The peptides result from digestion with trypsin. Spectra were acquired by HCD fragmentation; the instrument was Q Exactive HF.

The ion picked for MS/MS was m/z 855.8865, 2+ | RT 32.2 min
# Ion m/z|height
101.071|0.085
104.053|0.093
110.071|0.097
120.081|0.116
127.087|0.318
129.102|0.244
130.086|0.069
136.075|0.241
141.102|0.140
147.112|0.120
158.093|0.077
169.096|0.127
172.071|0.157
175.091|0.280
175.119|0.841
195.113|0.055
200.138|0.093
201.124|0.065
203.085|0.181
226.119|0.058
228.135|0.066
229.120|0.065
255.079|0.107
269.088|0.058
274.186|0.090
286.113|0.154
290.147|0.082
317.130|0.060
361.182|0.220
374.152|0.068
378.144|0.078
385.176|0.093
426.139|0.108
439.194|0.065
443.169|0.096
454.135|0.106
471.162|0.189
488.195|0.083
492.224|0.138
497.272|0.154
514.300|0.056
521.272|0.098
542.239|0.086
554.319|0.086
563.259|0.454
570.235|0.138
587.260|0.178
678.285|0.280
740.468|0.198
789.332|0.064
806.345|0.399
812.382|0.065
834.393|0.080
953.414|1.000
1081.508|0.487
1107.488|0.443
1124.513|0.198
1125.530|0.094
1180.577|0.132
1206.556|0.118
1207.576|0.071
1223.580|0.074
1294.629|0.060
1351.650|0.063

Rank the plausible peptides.
* AMNGNVK(+43.01)FQDAMADR	90%

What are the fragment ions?
y1 (175.12), y2 (290.15), y3 (361.18), y4 (492.22), y5 (563.26), y6 (678.29), y7 (806.35), y8 (953.41), y9 (1124.51), y10 (1223.58), b2 (203.09), b3 (317.13), b4 (374.15), b5 (488.20), b6 (587.26), y1-NH3 (158.09), y9-NH3 (1107.49), y10-NH3 (1206.56), b5-NH3 (471.16), b6-NH3 (570.24), a2 (175.09), int NG (172.07), int NGN (286.11), imm(Q) (101.07), imm(M) (104.05), imm(F) (120.08)

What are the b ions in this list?
b2, b3, b4, b5 and b6.

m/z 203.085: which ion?
m/z 203.085, ion b2, the first 2 residues (AM), charge 1+.